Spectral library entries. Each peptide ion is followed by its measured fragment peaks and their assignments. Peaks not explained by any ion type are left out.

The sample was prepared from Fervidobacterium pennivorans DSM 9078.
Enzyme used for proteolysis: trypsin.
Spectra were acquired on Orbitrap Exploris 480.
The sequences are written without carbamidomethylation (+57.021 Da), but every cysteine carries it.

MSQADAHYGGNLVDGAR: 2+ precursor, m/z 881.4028
175.119	16	y1
191.085	4	a2
209.103	12	int. AH
219.081	4	b2
273.135	4	int. HY-CO
287.136	5	int. SQA
301.129	7	int. HY
303.177	93	y3
315.128	7	int. QAD
329.128	10	b3-H2O
347.140	8	b3
402.164	7	int. SQAD
418.199	13	y4
515.190	4	b5-H2O
517.274	4	y5
533.204	5	b5
579.785	24	y11++
604.238	6	b6
615.306	11	y12++
630.363	5	y6
672.815	6	b13++
708.332	7	y14++
713.303	20	a7
741.295	28	b7
763.358	7	y15-H2O++
763.853	10	y15-NH3++
801.417	12	y8
815.882	10	y16++
858.444	97	y9
872.394	12	parent-H2O++
872.897	15	parent-NH3++
876.372	12	a8
904.360	14	b8
1021.505	100	y10
1132.469	5	b11
1158.564	51	y11
1229.604	26	y12
1245.529	5	b12
1344.623	28	b13
1415.661	15	y14
1459.635	14	b14
Probability correct: 0.99

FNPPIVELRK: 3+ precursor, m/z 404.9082
120.081	100	Imm-F
129.102	7	y1-H2O
130.086	2	y1-NH3
147.113	3	y1
183.149	14	int. PI-CO
195.113	2	int. PP
208.653	2	y3++
211.144	7	int. PI
234.124	3	a2
245.092	12	b2-NH3
262.118	10	b2
308.197	5	int. PPI
317.871	4	y8+++
322.708	2	y5++
359.170	2	b3
407.266	2	int. PPIV
416.298	7	y3
427.776	25	y7++
456.222	2	b4
467.297	2	y8-H2O++
476.302	33	y8++
527.331	1	y4-H2O
545.339	10	y4
627.380	2	y5-NH3
644.408	21	y5
757.490	9	y6
854.546	23	y7
Probability correct: 0.99

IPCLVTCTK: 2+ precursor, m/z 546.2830
129.102	19	y1-H2O
130.086	10	y1-NH3
133.043	10	Imm-C(cam)
147.113	18	y1
183.149	14	a2
201.123	3	int. VT
211.144	8	b2
230.096	19	int. PC-CO
230.148	2	y2-H2O
246.128	8	int. CL-CO
248.160	6	y2
258.090	36	int. PC
274.120	7	int. CL
371.174	19	b3
373.190	3	int. CLV
408.190	10	y3
441.217	3	y7++
470.242	6	int. PCLV
489.740	100	y8++
509.237	30	y4
608.306	28	y5
721.390	44	y6
863.409	3	y7-H2O
864.396	4	y7-NH3
881.421	63	y7
978.471	24	y8
Probability correct: 0.99

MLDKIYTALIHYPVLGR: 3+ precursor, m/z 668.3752
136.076	45	Imm-Y
175.119	22	y1
217.135	86	a2
245.130	43	b2
357.215	12	int. LDK
421.239	18	y7++
424.217	21	b7-H2O++
541.346	100	y5
601.338	15	b5
650.364	18	b11++
701.896	23	y12++
704.410	61	y6
758.436	16	y13++
841.467	67	y7
880.000	13	y15++
954.552	24	y8
1049.563	18	b9
1067.633	13	y9
1162.654	18	b10
Probability correct: 0.99

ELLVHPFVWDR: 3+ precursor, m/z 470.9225
120.080	26	Imm-F
159.091	6	Imm-W
175.118	26	y1
209.139	9	int. VH-CO
215.138	23	a2
217.133	7	int. PF-CO
225.122	6	b2-H2O
235.117	5	int. HP
237.134	31	int. VH
245.129	6	int. PF
290.145	6	y2
344.197	3	int. PFV
350.218	20	int. LVH
410.211	13	y6++
459.196	4	y3-NH3
476.223	22	y3
478.740	14	y7++
574.337	6	b5-H2O
575.291	14	y4
584.811	5	y9++
722.364	10	y5
802.388	4	y6-NH3
818.444	3	b7-H2O
819.412	100	y6
956.474	7	y7
Probability correct: 0.99

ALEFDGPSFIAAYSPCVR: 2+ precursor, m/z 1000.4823
120.081	6	Imm-F
155.081	3	int. GP
157.133	38	a2
175.119	11	y1
185.092	3	int. PS
185.128	50	b2
224.103	2	int. GPS-H2O
242.112	3	int. GPS
243.134	6	int. LE
274.186	2	y2
314.172	25	b3
320.123	3	int. FDG
332.159	4	int. PSF
374.133	10	int. EFD-H2O
392.144	6	int. EFD
445.242	3	int. PSFI
461.236	2	b4
505.225	2	int. LEFD
514.244	8	y4-NH3
531.269	35	y4
558.252	3	b5-H2O
576.264	3	b5
601.276	4	y5-NH3
618.301	47	y5
781.365	40	y6
799.357	5	b8-H2O
817.373	3	b8
852.401	47	y7
923.438	100	y8
946.424	5	b9-H2O
964.442	3	b9
1036.522	52	y9
1183.595	20	y10
1270.628	10	y11
1367.675	40	y12
1424.698	50	y13
1539.723	29	y14
1686.798	10	y15
Probability correct: 0.99